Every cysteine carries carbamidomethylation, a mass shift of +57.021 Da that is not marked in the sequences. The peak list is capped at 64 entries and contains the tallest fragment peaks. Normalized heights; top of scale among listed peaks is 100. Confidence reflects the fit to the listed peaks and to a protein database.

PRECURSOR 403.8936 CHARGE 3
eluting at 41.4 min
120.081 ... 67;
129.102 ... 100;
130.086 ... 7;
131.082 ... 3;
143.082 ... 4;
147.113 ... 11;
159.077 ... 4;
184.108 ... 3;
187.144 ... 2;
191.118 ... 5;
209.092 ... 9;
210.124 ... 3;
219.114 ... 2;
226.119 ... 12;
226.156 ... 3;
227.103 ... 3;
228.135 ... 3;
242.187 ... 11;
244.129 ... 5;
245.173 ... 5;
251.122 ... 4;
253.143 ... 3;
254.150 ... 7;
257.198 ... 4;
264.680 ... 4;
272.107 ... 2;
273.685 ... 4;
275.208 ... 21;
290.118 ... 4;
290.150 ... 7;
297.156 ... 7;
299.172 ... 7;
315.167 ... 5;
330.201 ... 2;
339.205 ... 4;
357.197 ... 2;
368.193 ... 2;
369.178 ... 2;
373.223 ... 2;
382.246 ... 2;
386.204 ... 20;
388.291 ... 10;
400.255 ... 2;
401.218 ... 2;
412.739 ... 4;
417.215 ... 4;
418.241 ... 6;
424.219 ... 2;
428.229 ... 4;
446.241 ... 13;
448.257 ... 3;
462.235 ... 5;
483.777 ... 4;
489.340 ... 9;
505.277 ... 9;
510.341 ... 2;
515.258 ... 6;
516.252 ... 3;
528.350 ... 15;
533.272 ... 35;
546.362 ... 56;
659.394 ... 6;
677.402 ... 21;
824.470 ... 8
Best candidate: DKAAFMGTLKK
Certainty: confident, 99%
Chemical formula: C54H92N14O15S
Calculated monoisotopic mass: 1208.6587 Da
Explained intensity: 86%
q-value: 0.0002
Protein: 60S ribosomal protein L3 (LOC113506956, A0A7E5WYP5)
Location: 384-394
Organism: Trichoplusia ni
Neutral mass: 1208.659 Da
Order not fixed by the main ion series: D1-K2
Annotated peaks:
y_1+ 147.113
y_2+ 275.208
y_3+ 388.291
y_4+ 489.340
y_4++ 245.173
y_5+ 546.362
y_5++ 273.685
y_6+ 677.402
y_6++ 339.205
y_7+ 824.470
y_7++ 412.739
y_8++ 448.257
y_8+++ 299.172
y_9++ 483.777
b_2+ 244.129
b_3+ 315.167
b_4+ 386.204
b_5+ 533.272
y_1-H2O+ 129.102
y_1-NH3+ 130.086
y_2-H2O+ 257.198
y_5-H2O+ 528.350
y_5-H2O++ 264.680
y_6-H2O+ 659.394
y_6-H2O++ 330.201
b_2-H2O+ 226.119
b_2-NH3+ 227.103
b_3-H2O+ 297.156
b_4-H2O+ 368.193
b_4-NH3+ 369.178
b_5-H2O+ 515.258
a_5+ 505.277
int. GT-CO 131.082
int. AA 143.082
int. GT 159.077
int. AF-CO 191.118
int. AF 219.114
int. LK 242.187
int. MGT-H2O 272.107
int. MGT 290.118
int. AAF 290.150
int. GTLK 400.255
imm(F) 120.081

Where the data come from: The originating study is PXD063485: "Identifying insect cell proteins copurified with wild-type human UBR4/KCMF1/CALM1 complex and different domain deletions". Origin (species): Trichoplusia ni. Sample conditions: strain: High Five cells; material: purified recombinant human UBR4/KCMF1/CALM1 complex with copurified insect proteins; extract: HisTrap affinity and size-exclusion purification. Enzymatic digestion was performed using Asp-N. The instrument in this experiment was Orbitrap Exploris 480; ions were fragmented by HCD.